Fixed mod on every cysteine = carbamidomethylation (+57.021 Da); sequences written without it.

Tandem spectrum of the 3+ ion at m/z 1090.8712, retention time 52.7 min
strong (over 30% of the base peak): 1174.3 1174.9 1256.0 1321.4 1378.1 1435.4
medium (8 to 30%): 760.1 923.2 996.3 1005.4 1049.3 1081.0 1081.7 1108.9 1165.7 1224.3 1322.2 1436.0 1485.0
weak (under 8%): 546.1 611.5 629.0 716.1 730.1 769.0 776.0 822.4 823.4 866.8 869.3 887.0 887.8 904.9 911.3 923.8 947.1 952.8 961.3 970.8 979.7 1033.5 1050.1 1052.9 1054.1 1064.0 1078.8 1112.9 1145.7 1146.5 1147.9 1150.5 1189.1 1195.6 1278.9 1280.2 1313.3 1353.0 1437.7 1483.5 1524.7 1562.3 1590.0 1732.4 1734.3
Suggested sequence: TAEVDIMYGEGISQVGEIIDM(ox)ASEKDIVNK
Confidence: 90%
Alternative assignments: none
PTMs: oxidation on M21
Chemical formula: C139H228N34O52S2
Explained intensity: 55%
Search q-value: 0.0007
Protein: Protein RecA (recA, A0A2T5ILH1)
Location: 259-288
Taxon: Trichococcus patagoniensis
Neutral mass: 3269.592 Da
Labelled peaks:
1150.5: y10
996.3: y18(2+)
1081.7: y20(2+)
1174.9: y22(2+)
1256.0: y23(2+)
1321.4: y24(2+)
1378.1: y25(2+)
1435.4: y26(2+)
1485.0: y27(2+)
760.1: b7
923.2: b8
947.1: b18(2+)
1165.7: y22-H2O(2+)

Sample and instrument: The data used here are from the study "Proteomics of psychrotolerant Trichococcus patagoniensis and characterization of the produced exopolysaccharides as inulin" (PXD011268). The sample was sourced from Trichococcus patagoniensis. Conditions of this sample: strain: DSM 18806T; material: cells; treatment: growth at 30 °C; extract: French press lysate, in-gel tryptic digest; fraction: gel slice b. Proteins were proteolysed with trypsin. Run on LTQ Orbitrap, fragmented with CID. MS2 resolution: low (0.5 m/z tolerance).